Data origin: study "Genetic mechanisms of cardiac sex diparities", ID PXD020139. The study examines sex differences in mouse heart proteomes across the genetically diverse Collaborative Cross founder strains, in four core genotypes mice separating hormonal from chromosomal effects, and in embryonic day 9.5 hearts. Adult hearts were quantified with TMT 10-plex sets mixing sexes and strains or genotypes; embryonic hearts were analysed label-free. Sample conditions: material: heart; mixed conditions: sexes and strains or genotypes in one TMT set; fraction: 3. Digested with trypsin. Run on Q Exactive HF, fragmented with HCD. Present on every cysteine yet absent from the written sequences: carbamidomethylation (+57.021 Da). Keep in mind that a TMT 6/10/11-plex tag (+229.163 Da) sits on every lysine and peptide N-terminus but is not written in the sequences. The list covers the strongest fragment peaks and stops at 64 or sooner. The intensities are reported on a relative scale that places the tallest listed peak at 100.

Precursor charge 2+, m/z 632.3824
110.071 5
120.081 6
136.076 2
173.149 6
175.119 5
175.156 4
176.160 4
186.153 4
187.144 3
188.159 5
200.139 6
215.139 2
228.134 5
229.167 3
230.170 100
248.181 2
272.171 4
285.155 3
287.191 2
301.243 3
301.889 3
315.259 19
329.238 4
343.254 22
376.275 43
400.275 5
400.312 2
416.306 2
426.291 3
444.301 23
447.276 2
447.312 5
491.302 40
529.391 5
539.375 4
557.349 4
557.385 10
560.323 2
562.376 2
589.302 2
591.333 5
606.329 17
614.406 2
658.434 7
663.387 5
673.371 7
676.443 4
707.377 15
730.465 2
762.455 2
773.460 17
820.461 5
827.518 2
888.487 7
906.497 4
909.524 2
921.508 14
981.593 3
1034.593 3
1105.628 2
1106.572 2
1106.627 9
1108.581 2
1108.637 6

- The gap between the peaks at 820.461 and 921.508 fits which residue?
  Delta = 101.047; match: threonine (T) (residue mass 101.048).

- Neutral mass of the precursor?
  With 1.00728 as the proton mass, (m/z − 1.00728) × 2 = 1262.750 Da.

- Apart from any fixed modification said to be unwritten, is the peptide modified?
  Yes, the following: deamidation on N5.

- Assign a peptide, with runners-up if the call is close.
  ITITN(deam)DK
Confidence: confident, 99%

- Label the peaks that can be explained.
  230.170: whole tag
376.275: y1
491.302: y2
444.301: b2
343.254: b1
315.259: a1
773.460: b5
606.329: y3
707.377: y4
921.508: y6
557.385: b3
658.434: b4
888.487: b6
820.461: y5
529.391: a3
539.375: b3-18
426.291: b2-18
187.144: TI-28 internal
416.306: a2
589.302: y3-17
215.139: TI internal

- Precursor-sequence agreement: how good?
  Referenced to the computed m/z of 632.3817, the error is +1.2 ppm.

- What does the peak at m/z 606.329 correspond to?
  The ion observed at m/z 606.329 is y3. It represents the last 3 residues (NDK), charge 1+.

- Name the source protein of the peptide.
  Heat shock 70 kDa protein 1-like (Hspa1l, P16627), residues 503 to 509; number of other genes with the same peptide: 12.